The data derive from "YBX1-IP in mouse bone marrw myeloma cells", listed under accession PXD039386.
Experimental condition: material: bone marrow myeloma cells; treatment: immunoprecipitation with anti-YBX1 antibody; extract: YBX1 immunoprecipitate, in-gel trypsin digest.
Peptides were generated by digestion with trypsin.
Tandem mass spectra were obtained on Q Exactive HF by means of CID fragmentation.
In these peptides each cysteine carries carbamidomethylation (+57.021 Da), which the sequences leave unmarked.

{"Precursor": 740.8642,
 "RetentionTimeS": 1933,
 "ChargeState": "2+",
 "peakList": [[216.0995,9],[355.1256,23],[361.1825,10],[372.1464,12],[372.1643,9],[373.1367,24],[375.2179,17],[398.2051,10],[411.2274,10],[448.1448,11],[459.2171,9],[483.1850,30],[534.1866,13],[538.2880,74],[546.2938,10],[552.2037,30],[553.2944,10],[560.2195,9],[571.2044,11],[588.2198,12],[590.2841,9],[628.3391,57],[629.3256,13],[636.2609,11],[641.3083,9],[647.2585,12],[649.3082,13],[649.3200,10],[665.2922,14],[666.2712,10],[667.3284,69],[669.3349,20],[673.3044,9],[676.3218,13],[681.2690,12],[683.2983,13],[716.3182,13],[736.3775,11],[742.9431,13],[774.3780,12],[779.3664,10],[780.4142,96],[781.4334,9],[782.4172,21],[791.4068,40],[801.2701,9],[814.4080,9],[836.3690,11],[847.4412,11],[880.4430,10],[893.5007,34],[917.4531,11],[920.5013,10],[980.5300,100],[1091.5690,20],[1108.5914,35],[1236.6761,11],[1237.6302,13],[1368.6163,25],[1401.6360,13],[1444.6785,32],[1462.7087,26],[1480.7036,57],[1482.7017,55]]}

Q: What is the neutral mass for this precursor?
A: 1479.714 Da [(m/z − 1.00728) × 2].

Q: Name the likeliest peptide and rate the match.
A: ENEQSLLEYLDK, 0.99

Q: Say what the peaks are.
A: y3 = 375.22, y4 = 538.29, y5 = 667.33, y6 = 780.41, y7 = 893.50, y8 = 980.53, y9 = 1108.59, y10 = 1237.63, b3 = 373.14, b5 = 588.22, b7 = 814.41, y5-18 = 649.32, y9-17 = 1091.57, y9-17(2+) = 546.29, b3-18 = 355.13, b4-18 = 483.19, b5-17 = 571.20, b6-18 = 683.30, a2 = 216.10

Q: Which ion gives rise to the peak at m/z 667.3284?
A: Identity of m/z 667.3284: y5 - the last 5 residues (EYLDK), charge 1+.

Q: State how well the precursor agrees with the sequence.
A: The theoretical m/z is 740.8619, which gives an error of +3.1 ppm.